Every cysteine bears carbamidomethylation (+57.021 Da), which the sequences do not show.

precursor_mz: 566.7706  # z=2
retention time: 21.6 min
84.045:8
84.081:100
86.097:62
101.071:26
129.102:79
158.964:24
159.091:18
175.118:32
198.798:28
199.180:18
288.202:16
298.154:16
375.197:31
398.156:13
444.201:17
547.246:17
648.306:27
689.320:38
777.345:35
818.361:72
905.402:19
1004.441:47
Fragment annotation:
y1 175.118
y3 375.197
y5 547.246
y7 689.320
y8 818.361
y9 1004.441
b2-NH3 298.154
immonium E-H2O 84.045
immonium K-NH3 84.081
immonium W 159.091
Shortlist:
* KWEAAGDAER (prob. 99%)
PTMs: none; Monoisotopic mass: 1131.5309 Da; Precursor error: -3.7 ppm; Share of listed intensity explained: 51%; Observed mass: 1131.527 Da; Residues the ladder does not order: G6-D7, A8-E9

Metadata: The sample was taken from Bos taurus. Recorded for this sample: strain: TBL20 (BL20 infected with Theileria annulata Hissar); material: extracellular vesicles from culture supernatant; treatment: Theileria annulata infection; time: 12 hours conditioning; medium: RPMI with 20% EV-depleted fetal calf serum; extract: ultracentrifugation EV pellet, tryptic digest. Digested with trypsin. The peptides were measured on Q Exactive.